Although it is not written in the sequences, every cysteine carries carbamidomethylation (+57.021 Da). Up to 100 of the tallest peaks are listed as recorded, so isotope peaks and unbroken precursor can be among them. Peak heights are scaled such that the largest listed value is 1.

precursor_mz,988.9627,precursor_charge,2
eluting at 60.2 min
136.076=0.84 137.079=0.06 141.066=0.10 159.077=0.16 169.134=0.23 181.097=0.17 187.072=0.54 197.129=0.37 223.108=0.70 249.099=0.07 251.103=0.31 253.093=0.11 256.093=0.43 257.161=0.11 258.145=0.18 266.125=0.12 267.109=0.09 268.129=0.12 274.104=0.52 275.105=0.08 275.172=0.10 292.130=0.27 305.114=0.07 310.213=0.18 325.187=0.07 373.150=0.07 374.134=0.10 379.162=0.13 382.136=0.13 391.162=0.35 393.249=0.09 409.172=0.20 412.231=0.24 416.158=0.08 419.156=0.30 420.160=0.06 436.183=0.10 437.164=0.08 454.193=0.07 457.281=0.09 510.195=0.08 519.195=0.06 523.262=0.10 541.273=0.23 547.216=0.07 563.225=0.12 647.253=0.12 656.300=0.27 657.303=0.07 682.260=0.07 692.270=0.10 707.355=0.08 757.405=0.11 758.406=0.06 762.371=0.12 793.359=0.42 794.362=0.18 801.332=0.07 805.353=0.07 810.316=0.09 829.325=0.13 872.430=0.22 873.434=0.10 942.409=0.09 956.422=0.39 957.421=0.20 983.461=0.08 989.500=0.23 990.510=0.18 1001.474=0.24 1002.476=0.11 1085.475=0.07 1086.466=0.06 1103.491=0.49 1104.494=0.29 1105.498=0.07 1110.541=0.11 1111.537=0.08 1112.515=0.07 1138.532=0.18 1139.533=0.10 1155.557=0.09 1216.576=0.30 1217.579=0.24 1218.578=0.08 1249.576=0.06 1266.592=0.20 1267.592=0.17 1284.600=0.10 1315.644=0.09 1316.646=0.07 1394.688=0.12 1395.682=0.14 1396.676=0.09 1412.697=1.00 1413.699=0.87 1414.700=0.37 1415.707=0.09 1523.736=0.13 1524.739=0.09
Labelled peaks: 275.17 [y2 +QK]; 412.23 [y3 +H]; 541.27 [y4 +E]; 656.30 [y5 +D]; 793.36 [y6 +H]; 956.42 [y7 +Y]; 1103.49 [y8 +F]; 1216.58 [y9 +I]; 1315.64 [y10 +V]; 1412.70 [y11 +P]; 187.07 [b2 +GE]; 274.10 [b3 +S]; 437.16 [b4 +Y]; 257.16 [y2-H2O]; 258.15 [y2-NH3]; 523.26 [y4-H2O]; 1085.48 [y8-H2O]; 1394.69 [y11-H2O]; 1395.68 [y11-NH3]; 1523.74 [y12-NH3]; 762.37 [y12-NH3 2+]; 256.09 [b3-H2O]; 419.16 [b4-H2O]; 547.22 [b5-H2O]; 159.08 [a2]; 409.17 [a4]; 169.13 [internal-PV-CO]; 197.13 [internal-PV]; 223.11 [internal-SY-CO]; 249.10 [internal-EH-H2O]; 251.10 [internal-SY]; 253.09 [internal-HD]; 266.13 [internal-HQ]; 267.11 [internal-EH]; 292.13 [internal-YQ]; 310.21 [internal-PVI]; 325.19 [internal-QPV]; 379.16 [internal-SYQ]; 382.14 [internal-HDE]; 416.16 [internal-YHD]; 457.28 [internal-PVIF]; 510.20 [internal-DEHQ]; 519.20 [internal-HDEH]; 563.23 [internal-FYHD]; 757.41 [internal-PVIFYH]; 136.08 [imm Y]; 137.08 [imm Y isotope]; 275.11 [b3 isotope]; 420.16 [b4-H2O isotope]; 657.30 [y5 isotope]; 758.41 [internal-PVIFYH isotope]; 794.36 [y6 isotope]; 957.42 [y7 isotope]; 1104.49 [y8 isotope]; 1105.50 [y8 2nd isotope]; 1217.58 [y9 isotope]; 1218.58 [y9 2nd isotope]; 1316.65 [y10 isotope]; 1396.68 [y11-NH3 isotope]; 1413.70 [y11 isotope]; 1414.70 [y11 2nd isotope]; 1415.71 [y11 3rd isotope]; 1524.74 [y12-NH3 isotope]
Call: GESYQPVIFYHDEHQK [99%]
Molecular formula: C90H125N23O28
Mass error: +2.2 ppm
Bonds covered: 13 of 15
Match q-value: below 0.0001
Order taken from the database: G1-E2, Q15-K16

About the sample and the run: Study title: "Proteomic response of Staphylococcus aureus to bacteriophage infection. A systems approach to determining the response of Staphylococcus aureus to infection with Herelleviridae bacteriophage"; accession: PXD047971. Organism(s): Staphylococcus aureus. Experimental condition: strain: SA191REV (sequence type 239); material: cells; medium: LB. Proteins were proteolysed with trypsin. The spectra were recorded on Q Exactive HF.